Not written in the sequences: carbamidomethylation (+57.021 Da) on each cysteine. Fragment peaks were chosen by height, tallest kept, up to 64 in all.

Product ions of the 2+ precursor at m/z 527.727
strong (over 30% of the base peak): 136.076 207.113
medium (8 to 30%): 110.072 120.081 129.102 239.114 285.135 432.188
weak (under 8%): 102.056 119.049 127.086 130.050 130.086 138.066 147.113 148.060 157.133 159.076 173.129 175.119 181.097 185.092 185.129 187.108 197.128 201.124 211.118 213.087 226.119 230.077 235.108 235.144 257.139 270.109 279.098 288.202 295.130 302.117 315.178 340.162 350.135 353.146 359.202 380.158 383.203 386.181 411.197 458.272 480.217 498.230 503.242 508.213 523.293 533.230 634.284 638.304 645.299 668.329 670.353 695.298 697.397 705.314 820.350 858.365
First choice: AYDATTHFE (strong, 95%)
Chemical formula: C47H63N11O17; Theoretical neutral mass: 1053.4403 Da; Matched intensity: 70%; Bond coverage: 7 of 8; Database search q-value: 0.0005; Source protein: Rab GDP dissociation inhibitor beta (Gdi2, Q61598); Species: Mus musculus; Measured neutral mass: 1053.439 Da; Residues whose order the peaks leave open: A1-Y2
Labelled peaks: immonium E at 102.06 | immonium H at 110.07 | immonium F at 120.08 | y1-H2O+ at 130.05 | immonium Y at 136.08 | y1+ at 148.06 | a2+ at 207.11 | internal TH-CO at 211.12 | b2+ at 235.11 | internal TH at 239.11 | internal HF-CO at 257.14 | internal YD at 279.10 | internal HF at 285.14 | y2+ at 295.13 | internal TTH at 340.16 | b3+ at 350.14 | internal THF at 386.18 | internal ATTH at 411.20 | y3+ at 432.19 | y4+ at 533.23 | y5+ at 634.28 | y6+ at 705.31 | y7+ at 820.35

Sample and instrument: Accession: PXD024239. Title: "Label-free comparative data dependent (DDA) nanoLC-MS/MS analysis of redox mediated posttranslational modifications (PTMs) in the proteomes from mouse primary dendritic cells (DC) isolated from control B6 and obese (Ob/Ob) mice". Sample species: Mus musculus. The protease used was trypsin. Spectra were acquired on Q Exactive HF.